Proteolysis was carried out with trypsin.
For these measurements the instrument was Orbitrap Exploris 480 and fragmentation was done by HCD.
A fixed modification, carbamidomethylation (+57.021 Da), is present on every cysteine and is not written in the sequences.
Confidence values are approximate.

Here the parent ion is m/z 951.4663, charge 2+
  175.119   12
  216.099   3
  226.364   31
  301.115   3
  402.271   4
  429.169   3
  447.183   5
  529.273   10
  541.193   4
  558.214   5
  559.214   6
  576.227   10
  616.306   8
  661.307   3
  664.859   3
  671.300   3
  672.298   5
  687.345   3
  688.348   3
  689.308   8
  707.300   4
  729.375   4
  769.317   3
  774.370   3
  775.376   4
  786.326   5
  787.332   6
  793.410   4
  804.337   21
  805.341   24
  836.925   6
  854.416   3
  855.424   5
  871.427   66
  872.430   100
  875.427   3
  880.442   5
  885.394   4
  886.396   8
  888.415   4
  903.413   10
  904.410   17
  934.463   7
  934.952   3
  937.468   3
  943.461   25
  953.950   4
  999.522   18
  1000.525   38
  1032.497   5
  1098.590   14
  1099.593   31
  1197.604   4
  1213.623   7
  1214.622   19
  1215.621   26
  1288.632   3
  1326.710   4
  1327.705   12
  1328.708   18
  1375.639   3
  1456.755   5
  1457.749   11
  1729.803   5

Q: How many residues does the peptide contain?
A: Number of residues: 18.

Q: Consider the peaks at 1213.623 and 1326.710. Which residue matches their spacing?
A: The difference is 113.087, which corresponds to leucine or isoleucine (L/I), residue mass 113.084.

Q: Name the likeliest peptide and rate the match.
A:
#1 SGSSQELDVKPSASPQER (99%)

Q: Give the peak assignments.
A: 871.427 (y8), 804.337 (b8), 999.522 (y9), 1098.590 (y10), 175.119 (y1), 903.413 (b9), 529.273 (y4), 576.227 (b6), 689.308 (b7), 616.306 (y5), 1213.623 (y11), 558.214 (b6-H2O), 447.183 (b5), 786.326 (b8-H2O), 885.394 (b9-H2O), 1326.710 (y12), 671.300 (b7-H2O), 429.169 (b5-H2O), 774.370 (y7), 301.115 (b4-H2O), 687.345 (y6)

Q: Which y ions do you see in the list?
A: y1, y4, y5, y6, y7, y8, y9, y10, y11 and y12.